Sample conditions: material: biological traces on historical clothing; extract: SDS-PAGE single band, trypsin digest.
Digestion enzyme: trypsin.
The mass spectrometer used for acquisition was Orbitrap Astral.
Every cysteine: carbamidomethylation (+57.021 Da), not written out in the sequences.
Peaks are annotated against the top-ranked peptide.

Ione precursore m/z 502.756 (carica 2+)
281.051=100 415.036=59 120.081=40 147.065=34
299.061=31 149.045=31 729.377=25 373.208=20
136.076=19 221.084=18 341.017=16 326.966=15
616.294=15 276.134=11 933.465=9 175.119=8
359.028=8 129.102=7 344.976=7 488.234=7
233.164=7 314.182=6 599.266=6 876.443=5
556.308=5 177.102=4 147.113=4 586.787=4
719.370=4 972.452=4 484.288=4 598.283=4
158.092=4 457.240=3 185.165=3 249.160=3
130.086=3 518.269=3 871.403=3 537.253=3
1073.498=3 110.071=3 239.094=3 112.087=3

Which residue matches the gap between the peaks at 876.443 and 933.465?
The residue mass of glycine (G) is 57.021, which matches the gap of 57.022.

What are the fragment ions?
147.113 y1 +K | 373.208 y3 +PE | 488.234 y4 +D | 616.294 y5 +Q | 729.377 y6 +L | 876.443 y7 +F | 933.465 y8 +G | 276.134 b3 +AGF | 129.102 y1-H2O | 130.086 y1-NH3 | 598.283 y5-H2O | 599.266 y5-NH3 | 120.081 imm. F

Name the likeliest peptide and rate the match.
AGFLQDPEK (0.99)

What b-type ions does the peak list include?
b3.